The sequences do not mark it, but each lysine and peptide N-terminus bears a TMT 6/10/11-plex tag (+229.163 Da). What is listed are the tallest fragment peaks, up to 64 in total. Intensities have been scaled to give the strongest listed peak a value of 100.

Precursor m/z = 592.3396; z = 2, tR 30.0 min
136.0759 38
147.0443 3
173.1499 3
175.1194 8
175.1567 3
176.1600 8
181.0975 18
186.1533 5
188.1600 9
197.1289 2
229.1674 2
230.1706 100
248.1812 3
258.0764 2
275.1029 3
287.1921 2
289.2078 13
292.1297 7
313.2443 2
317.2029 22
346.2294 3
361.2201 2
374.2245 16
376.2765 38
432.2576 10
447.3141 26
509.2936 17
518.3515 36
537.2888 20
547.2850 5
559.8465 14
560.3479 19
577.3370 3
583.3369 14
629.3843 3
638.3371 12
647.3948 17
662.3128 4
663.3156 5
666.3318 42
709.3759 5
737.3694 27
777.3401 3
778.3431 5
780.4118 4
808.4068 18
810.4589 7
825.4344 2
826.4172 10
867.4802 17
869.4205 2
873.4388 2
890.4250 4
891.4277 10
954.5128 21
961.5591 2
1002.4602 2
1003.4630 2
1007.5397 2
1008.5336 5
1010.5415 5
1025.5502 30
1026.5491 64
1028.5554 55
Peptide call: SGYEAAK, very strong
Formula: C47[13C]8H88N10[15N]2O16
Intensity explained: 58%
Backbone bonds with an ion: 6 of 6
Peak labels:
136.0759 38 imm. Y
147.0443 3 ?
173.1499 3 ?
175.1194 8 ?
175.1567 3 ?
176.1600 8 ?
181.0975 18 ?
186.1533 5 ?
188.1600 9 ?
197.1289 2 ?
229.1674 2 ?
230.1706 100 intact tag
248.1812 3 ?
258.0764 2 ?
275.1029 3 ?
287.1921 2 ?
289.2078 13 a1
292.1297 7 ?
313.2443 2 ?
317.2029 22 b1
346.2294 3 a2
361.2201 2 ?
374.2245 16 b2
376.2765 38 y1
432.2576 10 ?
447.3141 26 y2
509.2936 17 a3
518.3515 36 y3
537.2888 20 b3
547.2850 5 ?
559.8465 14 ?
560.3479 19 ?
577.3370 3 ?
583.3369 14 precursor-H2O++
629.3843 3 y4-H2O
638.3371 12 a4
647.3948 17 y4
662.3128 4 ?
663.3156 5 ?
666.3318 42 b4
709.3759 5 a5
737.3694 27 b5
777.3401 3 ?
778.3431 5 ?
780.4118 4 a6
808.4068 18 b6
810.4589 7 y5
825.4344 2 ?
826.4172 10 ?
867.4802 17 y6
869.4205 2 ?
873.4388 2 ?
890.4250 4 ?
891.4277 10 ?
954.5128 21 ?
961.5591 2 ?
1002.4602 2 ?
1003.4630 2 ?
1007.5397 2 ?
1008.5336 5 ?
1010.5415 5 ?
1025.5502 30 ?
1026.5491 64 ?
1028.5554 55 ?

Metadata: The sample was obtained from Drosophila melanogaster. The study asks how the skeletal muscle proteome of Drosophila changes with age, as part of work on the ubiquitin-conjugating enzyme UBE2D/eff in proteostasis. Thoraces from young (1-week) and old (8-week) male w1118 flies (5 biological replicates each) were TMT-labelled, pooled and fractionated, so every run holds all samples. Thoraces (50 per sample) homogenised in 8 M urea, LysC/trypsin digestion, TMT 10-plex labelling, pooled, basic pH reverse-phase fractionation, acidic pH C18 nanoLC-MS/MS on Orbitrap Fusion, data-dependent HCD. Recorded for this sample: run type: fraction series; strain: w1118; material: thorax (skeletal muscle), male; mixed conditions: age 1 week and 8 weeks; fraction: 12. The protein sample was treated with trypsin for digestion. The peptide ions were fragmented by HCD; the mass spectrometer was Orbitrap Fusion.